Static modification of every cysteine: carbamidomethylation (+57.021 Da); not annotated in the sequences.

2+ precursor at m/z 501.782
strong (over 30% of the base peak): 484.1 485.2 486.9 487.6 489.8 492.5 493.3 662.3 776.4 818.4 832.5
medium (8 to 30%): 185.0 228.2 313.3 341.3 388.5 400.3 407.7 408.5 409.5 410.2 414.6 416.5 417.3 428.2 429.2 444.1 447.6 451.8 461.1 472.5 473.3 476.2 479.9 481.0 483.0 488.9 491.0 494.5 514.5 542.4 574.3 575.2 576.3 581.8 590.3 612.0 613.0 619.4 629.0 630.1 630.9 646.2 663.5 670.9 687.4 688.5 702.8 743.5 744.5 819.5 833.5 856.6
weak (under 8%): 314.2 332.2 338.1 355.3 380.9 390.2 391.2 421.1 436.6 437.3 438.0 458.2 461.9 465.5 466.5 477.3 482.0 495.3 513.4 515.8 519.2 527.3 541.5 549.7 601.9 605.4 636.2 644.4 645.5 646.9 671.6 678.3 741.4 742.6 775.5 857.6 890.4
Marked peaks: 492.5 is prec-H2O++ | 662.3 is y6 | 832.5 is y8 | 575.2 is y5 | 476.2 is y4 | 313.3 is a4 | 341.3 is b4 | 228.2 is b3 | 428.2 is b5 | 663.5 is y6 isotope | 576.3 is y5 isotope | 833.5 is y8 isotope | 410.2 is b5-H2O | 477.3 is y4 isotope | 775.5 is y7 | 644.4 is y6-H2O | 741.4 is b8 | 527.3 is b6 | 458.2 is y4-H2O
Sequences that fit:
- GLGLSVDVSR (confidence 99%)
Molecular formula: C42H75N13O15
Calculated mass: 1001.5506 Da
Cleavages seen: 6 of 9
Protein: Glucose-6-phosphate isomerase (KP509_23G047400, A0A8T2S1V8)
Position in protein: 103-112
Protein's organism: Ceratopteris richardii
Measured neutral mass: 1001.549 Da
Order not shown by the fragments: G1-L2, D7-V8, S9-R10

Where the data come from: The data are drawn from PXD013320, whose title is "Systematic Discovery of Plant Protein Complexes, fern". Sample organism: Ceratopteris richardii. Native protein complexes of fern (Ceratopteris richardii) frond extract were separated by size exclusion chromatography to profile co-fractionating proteins. Runs are consecutive fractions of a single separation, with no treatment comparison. Sample conditions: run type: fraction series; material: frond extract; extract: native extract, size exclusion chromatography. Peptides were produced with trypsin as the protease. Analysis was carried out on Orbitrap Fusion. MS2 resolution: low (0.5 m/z tolerance).